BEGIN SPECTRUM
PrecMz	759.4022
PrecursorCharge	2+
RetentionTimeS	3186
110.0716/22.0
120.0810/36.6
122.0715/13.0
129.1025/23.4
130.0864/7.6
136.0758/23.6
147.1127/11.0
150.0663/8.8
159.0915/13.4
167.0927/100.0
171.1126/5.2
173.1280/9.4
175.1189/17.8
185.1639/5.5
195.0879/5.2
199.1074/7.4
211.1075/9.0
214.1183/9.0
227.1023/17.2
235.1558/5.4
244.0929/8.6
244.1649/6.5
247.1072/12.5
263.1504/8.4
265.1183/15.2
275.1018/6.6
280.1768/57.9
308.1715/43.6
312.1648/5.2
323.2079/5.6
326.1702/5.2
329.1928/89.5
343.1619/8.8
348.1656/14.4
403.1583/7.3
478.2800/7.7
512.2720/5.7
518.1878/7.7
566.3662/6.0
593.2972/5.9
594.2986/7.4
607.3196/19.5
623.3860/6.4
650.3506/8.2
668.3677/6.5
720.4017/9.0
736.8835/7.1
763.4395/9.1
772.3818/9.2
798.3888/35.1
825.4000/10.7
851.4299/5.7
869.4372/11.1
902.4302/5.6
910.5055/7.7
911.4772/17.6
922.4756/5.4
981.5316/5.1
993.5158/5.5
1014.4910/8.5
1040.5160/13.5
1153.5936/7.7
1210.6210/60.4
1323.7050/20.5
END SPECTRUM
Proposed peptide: H(+57.02)LGLEIPAWDGPR 0.70; alternatively (+57.02)-HLGLEIPAWDGPR 0.15
From protein: NAD-dependent protein deacylase sirtuin-6 (SIRT6, Q8N6T7)
Measured neutral mass: 1516.790 Da
Annotation, assuming the first:
* 167.0927 = a1
* 329.1928 = y3
* 1210.6210 = y11
* 280.1768 = a2
* 308.1715 = b2
* 798.3888 = y7
* 110.0716 = immonium H
* 1323.7050 = y12
* 607.3196 = b5
* 175.1189 = y1
* 911.4772 = y8
* 1040.5160 = y9
* 159.0915 = immonium W
* 720.4017 = b6
* 1153.5936 = y10
* 478.2800 = b4
* 312.1648 = y3-17
* 171.1126 = LG internal

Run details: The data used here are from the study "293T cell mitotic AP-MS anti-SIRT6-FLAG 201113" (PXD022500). Sample from Homo sapiens. Sample conditions: strain: HEK293T; material: cells; treatment: paclitaxel (mitotic arrest); time: mitosis; medium: DMEM with 10% fetal bovine serum; extract: anti-FLAG immunoprecipitation, in-gel digest. The peptides result from digestion with trypsin. Instrument: Q Exactive HF; fragmentation: HCD.